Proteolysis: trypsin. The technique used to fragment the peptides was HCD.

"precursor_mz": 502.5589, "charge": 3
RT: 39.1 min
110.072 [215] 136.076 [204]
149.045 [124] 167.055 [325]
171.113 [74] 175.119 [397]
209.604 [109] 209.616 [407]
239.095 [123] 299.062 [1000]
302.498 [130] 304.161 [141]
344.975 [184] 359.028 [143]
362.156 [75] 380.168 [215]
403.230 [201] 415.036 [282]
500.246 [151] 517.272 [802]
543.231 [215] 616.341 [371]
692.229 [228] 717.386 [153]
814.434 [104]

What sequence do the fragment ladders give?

With a charge of 3+, the precursor at m/z 502.5589 amounts to 1504.655 Da as a neutral molecule.

y ions, from the C-terminus, starting at water plus a proton (19.018):
y1 175.119: +156.101 = R
y2 304.161: +129.042 = E
y3 403.230: +99.069 = V
y4 517.272: +114.042 = N
y5 616.341: +99.069 = V
y6 717.386: +101.045 = T
y7 814.434: +97.048 = P
The last y ion falls 691.23 short of MH+, which corresponds to a gap, left open

b ions read from the N-terminal end; the starting point is a proton (1.007):
b? 380.168: +379.161 = a gap, left open
b? 543.231: +163.063 = Y
b? 692.229: +148.998 = C(+45.99)

Putting the steps together: {379.161}YC(+45.99)PTVNVER. This is not a full sequence.

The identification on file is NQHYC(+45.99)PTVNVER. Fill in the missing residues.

- NQH: calculated 379.160, observed 379.161
Whole peptide: calculated 1504.655 Da, measured 1504.655.

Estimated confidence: confident
Assigned peaks: 110.07: H immonium | 136.08: Y immonium | 175.12: y1 | 304.16: y2 | 362.16: b3-H2O | 380.17: b3 | 403.23: y3 | 500.25: y4-NH3 | 517.27: y4 | 543.23: b4 | 616.34: y5 | 692.23: b5 | 717.39: y6 | 814.43: y7